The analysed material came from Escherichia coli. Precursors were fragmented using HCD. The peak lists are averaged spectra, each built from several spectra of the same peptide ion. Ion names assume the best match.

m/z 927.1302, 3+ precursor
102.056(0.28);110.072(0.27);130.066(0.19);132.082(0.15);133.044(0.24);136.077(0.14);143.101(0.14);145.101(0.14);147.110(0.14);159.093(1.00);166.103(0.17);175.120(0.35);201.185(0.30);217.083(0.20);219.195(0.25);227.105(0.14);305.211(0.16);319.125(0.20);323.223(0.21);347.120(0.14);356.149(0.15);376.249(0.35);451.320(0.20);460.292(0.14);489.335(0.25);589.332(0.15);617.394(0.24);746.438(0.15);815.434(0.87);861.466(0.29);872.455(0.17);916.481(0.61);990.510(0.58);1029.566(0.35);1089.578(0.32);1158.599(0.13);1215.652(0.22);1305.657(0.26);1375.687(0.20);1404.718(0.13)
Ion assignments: 175.120 is y1+; 460.292 is y4+; 589.332 is y5+; 815.434 is y7+; 916.481 is y8+; 1029.566 is y9+; 1215.652 is y10+; 1375.687 is y11+; 376.249 is b1+; 489.335 is b2+; 617.394 is b3+; 746.438 is b4+; 861.466 is b5+; 990.510 is b6+; 1089.578 is b7+; 1305.657 is b9+; 1404.718 is b10+; 1158.599 is b8-H2O+; 217.083 is SE internal; 227.105 is PE internal; 319.125 is C[Carbamidomethyl]W-CO internal; 347.120 is C[Carbamidomethyl]W internal; 356.149 is PEE internal; 102.056 is imm(E); 133.044 is imm(C(cam)); 159.093 is imm(W); 305.211 is cleaved tag
Interpretation: [iTRAQ8plex]-ALQEDEVSEVC[Carbamidomethyl]WLTPEEITAR
Estimated confidence: almost certain, 99%
PTMs: an iTRAQ 8-plex tag on the N-terminus and carbamidomethylation on C11
Chemical formula: C113[13C]7H191N30[15N]O42S
Monoisotopic mass: 2778.3689 Da
Share of listed intensity explained: 77%
Cleavages seen: 16 of 20
From protein: Uncharacterized Nudix hydrolase YfcD (yfcD, P65556)
Location: 129-149
Species: Escherichia coli